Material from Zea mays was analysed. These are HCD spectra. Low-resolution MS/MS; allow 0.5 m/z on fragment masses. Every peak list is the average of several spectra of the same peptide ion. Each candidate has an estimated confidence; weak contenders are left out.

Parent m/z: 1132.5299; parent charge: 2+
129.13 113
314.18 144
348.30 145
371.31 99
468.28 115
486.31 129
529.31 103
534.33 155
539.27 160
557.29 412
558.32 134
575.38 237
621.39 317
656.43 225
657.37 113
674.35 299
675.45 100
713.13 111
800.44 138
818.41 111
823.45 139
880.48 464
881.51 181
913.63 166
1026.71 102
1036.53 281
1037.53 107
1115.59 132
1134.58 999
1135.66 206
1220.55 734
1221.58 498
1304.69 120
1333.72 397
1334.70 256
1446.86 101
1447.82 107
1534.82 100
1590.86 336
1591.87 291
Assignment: DSEATAVGSLLSPGVGSDSGEGGSK [strong]
Modified residues: none; Chemical formula: C91H150N26O41; Monoisotopic mass: 2263.0452 Da; Explained intensity: 78%; Protein match: Lon protease homolog 2, peroxisomal (LON1, P93647); Species: Zea mays
Labelled peaks: 129.13: y1-H2O, 314.18: b3-H2O, 348.30: y4, 486.31: b5-H2O, 534.33: y6, 557.29: b6-H2O, 558.32: b6-H2O isotope, 575.38: b6, 621.39: y7, 656.43: b7-H2O, 657.37: b7-H2O isotope, 674.35: b7, 675.45: b7 isotope, 800.44: b9-H2O, 818.41: b9, 823.45: y9, 880.48: y10, 881.51: y10 isotope, 913.63: b10-H2O, 1026.71: b11-H2O, 1036.53: y12, 1037.53: y12 isotope, 1115.59: y13-H2O, 1220.55: y14, 1221.58: y14 isotope, 1333.72: y15, 1334.70: y15 isotope, 1446.86: y16, 1447.82: y16 isotope, 1590.86: y18, 1591.87: y18 isotope